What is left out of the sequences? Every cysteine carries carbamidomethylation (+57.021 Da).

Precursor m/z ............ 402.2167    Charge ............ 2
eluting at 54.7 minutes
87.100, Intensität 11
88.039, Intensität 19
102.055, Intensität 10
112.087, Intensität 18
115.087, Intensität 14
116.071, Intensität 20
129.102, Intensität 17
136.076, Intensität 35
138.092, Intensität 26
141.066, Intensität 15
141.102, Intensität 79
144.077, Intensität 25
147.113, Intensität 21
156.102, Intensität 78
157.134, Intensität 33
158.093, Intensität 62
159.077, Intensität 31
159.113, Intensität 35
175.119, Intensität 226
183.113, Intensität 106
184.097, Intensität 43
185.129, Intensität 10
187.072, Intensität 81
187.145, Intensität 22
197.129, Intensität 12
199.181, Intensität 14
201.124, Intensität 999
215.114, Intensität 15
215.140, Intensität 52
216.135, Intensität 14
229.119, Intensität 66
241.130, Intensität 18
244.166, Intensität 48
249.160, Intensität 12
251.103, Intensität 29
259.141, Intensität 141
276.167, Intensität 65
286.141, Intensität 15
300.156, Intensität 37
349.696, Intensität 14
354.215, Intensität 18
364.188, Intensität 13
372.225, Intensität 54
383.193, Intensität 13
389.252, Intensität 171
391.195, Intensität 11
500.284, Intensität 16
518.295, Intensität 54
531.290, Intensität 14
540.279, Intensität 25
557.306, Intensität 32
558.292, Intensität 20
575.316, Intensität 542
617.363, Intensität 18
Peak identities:
y1: 175.119
y2: 276.167
y3: 389.252
y4: 518.295
y5: 575.316
b2: 229.119
b3: 286.141
y1-NH3: 158.093
y2-NH3: 259.141
y3-NH3: 372.225
y4-H2O: 500.284
y5-H2O: 557.306
y5-NH3: 558.292
a1: 88.039
a2: 201.124
int(GE-CO): 159.077
int(GE): 187.072
int(LT-CO): 187.145
int(LT-H2O): 197.129
int(LT): 215.140
int(LGE): 300.156
immonium E: 102.055
immonium R-NH3: 112.087
Sequence: DLGELTR (confidence 0.99)
Elemental formula: C33H58N10O13
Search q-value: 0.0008
From protein: Glutamate--tRNA ligase (gltX, Q8RDZ8)
Protein's organism: Fusobacterium nucleatum
Observed mass: 802.419 Da
Order taken from the database: D1-L2

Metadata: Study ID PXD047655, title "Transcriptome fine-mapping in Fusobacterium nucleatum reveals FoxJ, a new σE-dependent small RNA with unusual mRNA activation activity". Taxon: Fusobacterium nucleatum subsp. nucleatum ATCC 23726. Sample conditions: strain: ATCC 23726; material: cells; genome: NZ_CP028109.1. Protease for the digest: trypsin. Mass spectrometer: Orbitrap Fusion. Fragmentation method: HCD.